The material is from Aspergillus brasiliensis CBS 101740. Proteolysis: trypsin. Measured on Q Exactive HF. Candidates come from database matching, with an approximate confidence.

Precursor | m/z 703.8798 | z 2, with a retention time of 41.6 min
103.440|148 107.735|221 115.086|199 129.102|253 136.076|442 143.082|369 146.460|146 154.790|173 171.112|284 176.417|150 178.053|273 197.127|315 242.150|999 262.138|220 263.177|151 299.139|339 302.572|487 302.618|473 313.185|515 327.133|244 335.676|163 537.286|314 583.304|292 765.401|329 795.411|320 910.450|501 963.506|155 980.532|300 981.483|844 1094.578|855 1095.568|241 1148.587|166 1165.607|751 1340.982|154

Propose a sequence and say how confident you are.
AAVALADLYEKDK, 99%

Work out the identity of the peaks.
- y2, 262.14
- y6, 795.41
- y7, 910.45
- y8, 981.48
- y9, 1094.58
- y10, 1165.61
- y10^2+, 583.30
- b2, 143.08
- b3, 242.15
- b4, 313.19
- y1-H2O, 129.10
- y10-NH3, 1148.59
- a2, 115.09
- internal AV, 171.11
- Imm-Y, 136.08

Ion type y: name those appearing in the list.
y2, y6, y7, y8, y9 and y10.

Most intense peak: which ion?
At m/z 242.150: b3, corresponding to the first 3 residues (AAV), charge 1+.

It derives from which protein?
Nephrocystin 3-like N-terminal domain-containing protein (ASPBRDRAFT_162737, A0A1L9U5M6), residues 1282 to 1294.